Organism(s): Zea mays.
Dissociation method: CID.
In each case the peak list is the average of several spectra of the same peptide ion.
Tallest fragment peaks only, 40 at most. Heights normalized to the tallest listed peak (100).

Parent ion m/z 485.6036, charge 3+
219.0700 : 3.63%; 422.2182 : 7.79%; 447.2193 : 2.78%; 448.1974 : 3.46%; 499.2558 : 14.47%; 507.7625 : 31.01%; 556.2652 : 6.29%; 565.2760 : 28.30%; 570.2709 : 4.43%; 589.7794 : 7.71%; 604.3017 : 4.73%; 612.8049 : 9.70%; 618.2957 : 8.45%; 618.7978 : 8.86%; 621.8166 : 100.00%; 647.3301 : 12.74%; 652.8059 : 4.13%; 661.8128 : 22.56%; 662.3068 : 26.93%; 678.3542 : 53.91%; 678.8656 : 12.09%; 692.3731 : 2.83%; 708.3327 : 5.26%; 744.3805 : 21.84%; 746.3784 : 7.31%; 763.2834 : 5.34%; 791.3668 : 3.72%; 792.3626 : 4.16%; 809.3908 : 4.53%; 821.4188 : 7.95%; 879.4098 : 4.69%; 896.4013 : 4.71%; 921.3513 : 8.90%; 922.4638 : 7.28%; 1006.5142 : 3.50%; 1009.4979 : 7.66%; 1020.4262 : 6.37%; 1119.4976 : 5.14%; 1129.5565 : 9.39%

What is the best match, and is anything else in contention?
VLLDNRPPQTSSK
Est. probability: 0.99

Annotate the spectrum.
422.2182 [y4], 499.2558 [y9-NH3++], 507.7625 [y9++], 556.2652 [y10-H2O++], 565.2760 [y10++], 612.8049 [y11-H2O++], 621.8166 [y11++], 647.3301 [y6], 678.3542 [y12++], 678.8656 [y12++ 13C], 744.3805 [y7], 1129.5565 [y10]